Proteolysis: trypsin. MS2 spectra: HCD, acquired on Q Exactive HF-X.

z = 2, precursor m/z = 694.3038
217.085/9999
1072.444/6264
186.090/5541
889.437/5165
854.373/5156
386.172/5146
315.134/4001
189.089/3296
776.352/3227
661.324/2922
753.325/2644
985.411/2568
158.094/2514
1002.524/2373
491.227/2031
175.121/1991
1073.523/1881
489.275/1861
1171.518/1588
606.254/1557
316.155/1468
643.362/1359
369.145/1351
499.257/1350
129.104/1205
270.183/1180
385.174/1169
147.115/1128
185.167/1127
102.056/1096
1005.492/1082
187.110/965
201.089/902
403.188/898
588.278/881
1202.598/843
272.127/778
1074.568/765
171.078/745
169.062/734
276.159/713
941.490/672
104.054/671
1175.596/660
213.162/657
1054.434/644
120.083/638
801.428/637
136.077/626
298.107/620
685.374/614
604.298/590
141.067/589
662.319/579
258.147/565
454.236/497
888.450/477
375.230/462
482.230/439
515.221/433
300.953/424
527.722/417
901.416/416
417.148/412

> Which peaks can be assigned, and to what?
175.121 [y1+ +R], 491.227 [y4+ +NSD], 606.254 [y5+ +D], 753.325 [y6+ +F], 854.373 [y7+ +T], 985.411 [y8+ +M], 1072.444 [y9+ +S], 1171.518 [y10+ +V], 217.085 [b2+ +SE], 316.155 [b3+ +V], 403.188 [b4+ +S], 158.094 [y1-NH3+], 1054.434 [y9-H2O+], 527.722 [y9-H2O++], 385.174 [b4-H2O+], 189.089 [a2+], 187.110 [internal-VS], 102.056 [Imm-E], 104.054 [Imm-M], 120.083 [Imm-F]

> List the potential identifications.
* SEVSMTFDNSDR	99%
Another precursor seems to contribute: VIGIGM(+15.99)GTPGTVNR, charge 2, m/z 694.38; its peaks: 213.162 [b2+], 270.183 [b3+], 643.362 [y6+], 801.428 [y8+], 1005.492 [y10+], 1175.596 [y12+]